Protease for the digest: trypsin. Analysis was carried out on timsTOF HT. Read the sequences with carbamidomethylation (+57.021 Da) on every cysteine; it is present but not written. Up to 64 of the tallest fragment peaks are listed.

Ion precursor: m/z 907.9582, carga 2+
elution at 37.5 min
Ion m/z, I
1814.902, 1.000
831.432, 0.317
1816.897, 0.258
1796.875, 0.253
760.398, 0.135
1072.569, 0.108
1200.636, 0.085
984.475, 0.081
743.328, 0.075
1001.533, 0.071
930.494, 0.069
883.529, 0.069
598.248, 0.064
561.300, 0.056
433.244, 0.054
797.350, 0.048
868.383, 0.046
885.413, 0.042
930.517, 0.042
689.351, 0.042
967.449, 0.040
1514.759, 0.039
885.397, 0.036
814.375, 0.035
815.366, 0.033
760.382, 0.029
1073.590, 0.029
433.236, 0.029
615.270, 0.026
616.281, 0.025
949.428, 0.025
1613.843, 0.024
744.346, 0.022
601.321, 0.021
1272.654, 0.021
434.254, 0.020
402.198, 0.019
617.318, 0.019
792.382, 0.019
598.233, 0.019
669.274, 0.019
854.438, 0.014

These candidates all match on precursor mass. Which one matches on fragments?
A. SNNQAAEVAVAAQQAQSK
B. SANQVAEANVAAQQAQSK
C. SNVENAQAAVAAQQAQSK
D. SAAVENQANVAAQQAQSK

Candidate C. Totals of matched b and y ions: 11 for A, 8 for B, 16 for C and 8 for D.

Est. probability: 99%
Fragment ions:
433.24	y4
561.30	y5
598.25	b6-NH3
615.27	b6
689.35	y6
743.33	b7
760.40	y7
797.35	b8-NH3
814.38	b8
831.43	y8
868.38	b9-NH3
885.41	b9
930.49	y9
967.45	b10-NH3
984.48	b10
1001.53	y10
1072.57	y11
1200.64	y12
1514.76	y15
1613.84	y16
1814.90	p